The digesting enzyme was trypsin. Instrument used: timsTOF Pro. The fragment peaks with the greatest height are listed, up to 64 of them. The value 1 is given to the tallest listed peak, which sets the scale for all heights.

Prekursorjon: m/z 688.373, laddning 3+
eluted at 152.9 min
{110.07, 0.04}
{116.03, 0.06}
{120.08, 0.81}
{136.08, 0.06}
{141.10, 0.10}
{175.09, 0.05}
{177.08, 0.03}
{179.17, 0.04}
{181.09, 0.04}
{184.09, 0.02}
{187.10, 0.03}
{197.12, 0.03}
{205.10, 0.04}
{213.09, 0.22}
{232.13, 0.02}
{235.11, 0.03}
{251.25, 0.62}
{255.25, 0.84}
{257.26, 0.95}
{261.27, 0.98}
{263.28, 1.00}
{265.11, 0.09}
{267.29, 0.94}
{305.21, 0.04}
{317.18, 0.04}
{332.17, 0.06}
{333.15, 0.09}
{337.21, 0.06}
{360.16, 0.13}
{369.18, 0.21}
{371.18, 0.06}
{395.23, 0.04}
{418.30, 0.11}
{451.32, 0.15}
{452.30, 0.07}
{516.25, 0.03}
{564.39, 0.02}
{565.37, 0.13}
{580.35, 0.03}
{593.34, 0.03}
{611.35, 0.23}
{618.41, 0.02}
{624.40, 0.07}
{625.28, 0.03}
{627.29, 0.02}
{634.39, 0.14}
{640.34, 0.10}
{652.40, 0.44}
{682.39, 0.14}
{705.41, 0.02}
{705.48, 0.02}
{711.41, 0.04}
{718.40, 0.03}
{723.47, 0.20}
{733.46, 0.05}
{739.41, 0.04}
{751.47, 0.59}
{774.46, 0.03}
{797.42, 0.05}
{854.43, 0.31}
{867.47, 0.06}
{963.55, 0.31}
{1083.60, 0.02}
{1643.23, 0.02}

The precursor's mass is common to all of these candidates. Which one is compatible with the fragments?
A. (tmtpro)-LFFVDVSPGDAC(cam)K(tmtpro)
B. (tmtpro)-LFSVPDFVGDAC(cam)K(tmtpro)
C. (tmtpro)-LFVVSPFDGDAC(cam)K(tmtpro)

(tmtpro)-LFSVPDFVGDAC(cam)K(tmtpro), candidate B.

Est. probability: 0.99
Ion assignments: 120.08 imm. F, 751.47 b4, 652.40 b3, 854.43 y5, 963.55 b6, 611.35 y2, 723.47 a4, 451.32 y1, 682.39 y3, 634.39 b3-H2O, 360.16 int(PDF), 565.37 b2, 418.30 b1, 624.40 a3, 733.46 b4-H2O, 797.42 y4, 305.21 intact tag, 516.25 int(PDFVG), 593.34 y2-H2O